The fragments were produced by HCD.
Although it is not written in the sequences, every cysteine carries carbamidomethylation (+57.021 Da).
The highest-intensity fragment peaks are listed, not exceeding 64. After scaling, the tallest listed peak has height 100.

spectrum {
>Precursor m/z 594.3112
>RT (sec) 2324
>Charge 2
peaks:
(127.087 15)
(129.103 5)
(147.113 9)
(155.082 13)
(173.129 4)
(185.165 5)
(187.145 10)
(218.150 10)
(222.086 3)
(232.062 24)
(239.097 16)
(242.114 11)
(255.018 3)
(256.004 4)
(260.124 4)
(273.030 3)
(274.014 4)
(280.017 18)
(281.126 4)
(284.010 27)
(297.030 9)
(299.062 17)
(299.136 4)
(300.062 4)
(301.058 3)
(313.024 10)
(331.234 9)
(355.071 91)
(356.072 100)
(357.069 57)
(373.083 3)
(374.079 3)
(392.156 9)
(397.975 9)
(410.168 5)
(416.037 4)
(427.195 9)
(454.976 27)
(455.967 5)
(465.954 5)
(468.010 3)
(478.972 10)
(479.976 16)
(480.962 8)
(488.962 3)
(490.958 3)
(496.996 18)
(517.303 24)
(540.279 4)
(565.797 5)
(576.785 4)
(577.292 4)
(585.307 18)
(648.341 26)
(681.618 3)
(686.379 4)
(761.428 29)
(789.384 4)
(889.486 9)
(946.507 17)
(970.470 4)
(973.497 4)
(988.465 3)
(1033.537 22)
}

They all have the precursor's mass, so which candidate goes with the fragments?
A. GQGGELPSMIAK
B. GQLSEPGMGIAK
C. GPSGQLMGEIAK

C, which is GPSGQLMGEIAK.

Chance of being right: 99%
Matched peaks: 127.087 a2, 129.103 y1-H2O, 147.113 y1, 155.082 b2, 218.150 y2, 242.114 b3, 281.126 b4-H2O, 299.136 b4, 331.234 y3, 410.168 b5-NH3, 427.195 b5, 517.303 y5, 540.279 b6, 565.797 y11^2, 585.307 precursor-H2O^2, 648.341 y6, 761.428 y7, 889.486 y8, 946.507 y9, 970.470 b10, 1033.537 y10